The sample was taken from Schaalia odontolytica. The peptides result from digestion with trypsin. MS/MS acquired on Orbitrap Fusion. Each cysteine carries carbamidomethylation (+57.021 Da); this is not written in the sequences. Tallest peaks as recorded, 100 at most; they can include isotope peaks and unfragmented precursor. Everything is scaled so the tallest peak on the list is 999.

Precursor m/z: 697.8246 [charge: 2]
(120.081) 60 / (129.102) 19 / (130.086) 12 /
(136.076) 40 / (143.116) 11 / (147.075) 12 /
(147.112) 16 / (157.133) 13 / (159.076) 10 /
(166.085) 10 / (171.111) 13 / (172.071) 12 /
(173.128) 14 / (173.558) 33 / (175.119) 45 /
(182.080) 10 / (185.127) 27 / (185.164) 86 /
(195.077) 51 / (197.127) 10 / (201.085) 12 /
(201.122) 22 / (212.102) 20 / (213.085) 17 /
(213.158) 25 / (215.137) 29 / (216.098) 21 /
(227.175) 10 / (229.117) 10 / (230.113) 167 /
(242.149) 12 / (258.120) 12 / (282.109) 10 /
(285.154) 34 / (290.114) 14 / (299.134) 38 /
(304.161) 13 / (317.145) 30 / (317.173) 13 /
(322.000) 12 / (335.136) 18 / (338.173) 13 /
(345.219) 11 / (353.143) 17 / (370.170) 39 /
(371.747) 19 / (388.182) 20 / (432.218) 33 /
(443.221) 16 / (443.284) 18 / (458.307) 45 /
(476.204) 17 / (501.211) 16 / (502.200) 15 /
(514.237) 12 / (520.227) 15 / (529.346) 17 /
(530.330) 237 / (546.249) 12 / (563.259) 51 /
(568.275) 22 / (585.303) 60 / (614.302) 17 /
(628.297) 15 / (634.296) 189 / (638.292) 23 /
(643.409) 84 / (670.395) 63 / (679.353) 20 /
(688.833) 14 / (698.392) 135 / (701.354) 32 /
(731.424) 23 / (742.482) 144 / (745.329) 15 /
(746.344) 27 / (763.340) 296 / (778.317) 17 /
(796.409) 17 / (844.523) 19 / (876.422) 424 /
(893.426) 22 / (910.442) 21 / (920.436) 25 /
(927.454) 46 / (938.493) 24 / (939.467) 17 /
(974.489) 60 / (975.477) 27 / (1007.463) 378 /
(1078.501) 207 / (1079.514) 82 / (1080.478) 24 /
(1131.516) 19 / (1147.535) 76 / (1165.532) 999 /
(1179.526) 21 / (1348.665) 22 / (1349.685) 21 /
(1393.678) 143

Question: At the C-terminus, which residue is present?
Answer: Residue: arginine (R).

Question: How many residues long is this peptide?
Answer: Residue count: 12.

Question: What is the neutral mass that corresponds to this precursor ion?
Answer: The m/z less the proton mass (1.00728), all multiplied by 2, is 1393.635 Da.

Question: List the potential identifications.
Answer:
#1 TQSAMLEAMQER: confident

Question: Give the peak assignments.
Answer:
int(SA) 159.076
y1 175.119
int(EA) 201.085
b2-H2O 212.102
b2-NH3 213.085
int(QS) 216.098
b2 230.113
int(SAM) 290.114
b3-H2O 299.134
y2 304.161
b3 317.145
b4-H2O 370.170
b4 388.182
y3 432.218
b5-H2O 501.211
b5-NH3 502.200
y4 563.259
y5 634.296
y11-H2O(2+) 638.292
y6-H2O 745.329
y6 763.340
y7 876.422
y8 1007.463
y9 1078.501
y9 isotope 1079.514
y10 1165.532

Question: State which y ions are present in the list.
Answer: y1, y2, y3, y4, y5, y6, y7, y8, y9 and y10.